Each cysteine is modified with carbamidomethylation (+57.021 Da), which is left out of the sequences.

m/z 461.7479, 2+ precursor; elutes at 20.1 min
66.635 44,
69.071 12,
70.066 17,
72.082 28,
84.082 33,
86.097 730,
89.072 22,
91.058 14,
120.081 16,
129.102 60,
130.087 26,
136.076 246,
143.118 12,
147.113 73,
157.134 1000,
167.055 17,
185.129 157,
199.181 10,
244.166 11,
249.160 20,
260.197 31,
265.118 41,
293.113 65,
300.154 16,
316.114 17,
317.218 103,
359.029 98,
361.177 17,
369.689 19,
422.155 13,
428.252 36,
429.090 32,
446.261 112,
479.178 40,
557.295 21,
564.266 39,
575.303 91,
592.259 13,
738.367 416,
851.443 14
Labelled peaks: 147.113 -> y1 +K, 260.197 -> y2 +L, 317.218 -> y3 +G, 446.261 -> y4 +E, 575.303 -> y5 +E, 738.367 -> y6 +Y, 369.689 -> y6²⁺, 851.443 -> y7 +I, 185.129 -> b2 +AI, 129.102 -> y1-H2O, 130.087 -> y1-NH3, 428.252 -> y4-H2O, 557.295 -> y5-H2O, 361.177 -> y6-NH3²⁺, 157.134 -> a2, 265.118 -> internal YE-CO, 293.113 -> internal YE, 300.154 -> internal EGL, 316.114 -> internal EEG, 422.155 -> internal YEE, 479.178 -> internal YEEG, 84.082 -> imm(K-NH3), 86.097 -> imm(L/I), 136.076 -> imm(Y)
Best match: AIYEEGLK (very high, 99%)
Modified residues: none
Molecular formula: C42H67N9O14
Theoretical neutral mass: 921.4807 Da
Share of listed intensity explained: 89%
Cleavages seen: 7 of 7
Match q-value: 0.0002
Source protein: Chaperonin GroEL 1 (groEL1, Q1D3Y5)
Residues: 98-105
Taxon: Myxococcus xanthus

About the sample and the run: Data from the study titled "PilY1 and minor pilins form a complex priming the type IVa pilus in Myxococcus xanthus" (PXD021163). The analysed material came from Myxococcus xanthus DK 1622. Conditions of this sample: strain: DK1622 derivative. The peptides come from proteins digested with trypsin. The peptides were measured on Q Exactive.